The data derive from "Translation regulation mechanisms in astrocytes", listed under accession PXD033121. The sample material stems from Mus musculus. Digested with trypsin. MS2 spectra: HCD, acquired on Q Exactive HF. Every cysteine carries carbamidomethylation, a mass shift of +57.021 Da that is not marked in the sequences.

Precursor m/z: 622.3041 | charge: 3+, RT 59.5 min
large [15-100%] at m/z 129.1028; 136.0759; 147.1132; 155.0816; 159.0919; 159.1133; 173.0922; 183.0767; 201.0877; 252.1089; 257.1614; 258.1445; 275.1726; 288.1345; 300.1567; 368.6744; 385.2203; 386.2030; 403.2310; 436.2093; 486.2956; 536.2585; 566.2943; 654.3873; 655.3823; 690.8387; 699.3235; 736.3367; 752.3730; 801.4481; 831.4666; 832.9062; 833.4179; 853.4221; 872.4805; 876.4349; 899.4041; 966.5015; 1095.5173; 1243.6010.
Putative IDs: {"[Acetyl]-ASGNIHNYLTWYQQK": "80%", "something else": "20%"}
Identified fragments: 853.4221 y6 | 566.2943 y4 | 159.0919 immonium W | 752.3730 y5 | 136.0759 immonium Y | 173.0922 a2 | 899.4041 b8 | 736.3367 b7 | 386.2030 y3-17 | 183.0767 b2-18 | 258.1445 y2-17 | 275.1726 y2 | 966.5015 y7 | 1243.6010 y9 | 876.4349 y14^2 | 129.1028 y1-18 | 690.8387 y10^2 | 385.2203 y3-18 | 201.0877 b2 | 257.1614 y2-18 | 288.1345 int(TW) | 147.1132 y1 | 403.2310 y3 | 832.9062 y13^2 | 1095.5173 b10-18 | 368.6744 b7^2 | 252.1089 int(HN)